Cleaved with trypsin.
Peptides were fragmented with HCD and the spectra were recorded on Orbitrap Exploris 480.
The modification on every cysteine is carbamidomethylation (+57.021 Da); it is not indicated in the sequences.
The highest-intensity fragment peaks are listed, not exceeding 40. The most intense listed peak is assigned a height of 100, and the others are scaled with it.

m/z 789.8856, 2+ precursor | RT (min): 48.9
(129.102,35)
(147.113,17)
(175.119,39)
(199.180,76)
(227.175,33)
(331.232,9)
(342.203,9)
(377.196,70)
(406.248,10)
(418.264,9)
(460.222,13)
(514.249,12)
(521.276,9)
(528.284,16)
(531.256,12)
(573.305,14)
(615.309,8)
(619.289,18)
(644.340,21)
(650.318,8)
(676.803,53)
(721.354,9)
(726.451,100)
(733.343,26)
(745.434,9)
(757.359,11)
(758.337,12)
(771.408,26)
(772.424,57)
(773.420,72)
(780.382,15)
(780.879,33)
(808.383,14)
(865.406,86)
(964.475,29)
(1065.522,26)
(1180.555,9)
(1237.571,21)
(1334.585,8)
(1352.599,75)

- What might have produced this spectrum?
  LLN(deam)GDTVGSAEDMKK
Confidence in the match: 99%

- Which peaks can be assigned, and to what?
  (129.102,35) y1-H2O
(147.113,17) y1
(175.119,39) ?
(199.180,76) a2
(227.175,33) b2
(331.232,9) ?
(342.203,9) b3
(377.196,70) ?
(406.248,10) y3
(418.264,9) ?
(460.222,13) ?
(514.249,12) b5
(521.276,9) y4
(528.284,16) ?
(531.256,12) ?
(573.305,14) ?
(615.309,8) ?
(619.289,18) y12^2
(644.340,21) ?
(650.318,8) y5
(676.803,53) y13^2
(721.354,9) y6
(726.451,100) ?
(733.343,26) y14^2
(745.434,9) ?
(757.359,11) ?
(758.337,12) ?
(771.408,26) ?
(772.424,57) ?
(773.420,72) ?
(780.382,15) ?
(780.879,33) precursor-H2O^2
(808.383,14) y7
(865.406,86) y8
(964.475,29) y9
(1065.522,26) y10
(1180.555,9) y11
(1237.571,21) y12
(1334.585,8) y13-H2O
(1352.599,75) y13

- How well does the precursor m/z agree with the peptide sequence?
  Taking 789.8876 as the calculated m/z, the error equals -2.6 ppm.

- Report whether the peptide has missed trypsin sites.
  No cut occurred after K14, so the count is 1.

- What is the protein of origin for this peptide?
  Lipoprotein NlpI (BILFYP9_04880, A0A6N2XHG4, Bacteroides intestinalis), residues 275 to 289 (shared; other genes: 3).

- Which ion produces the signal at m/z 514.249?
  The peak at m/z 514.249 is the ion b5, which here means the first 5 residues (LLNGD), charge 1+.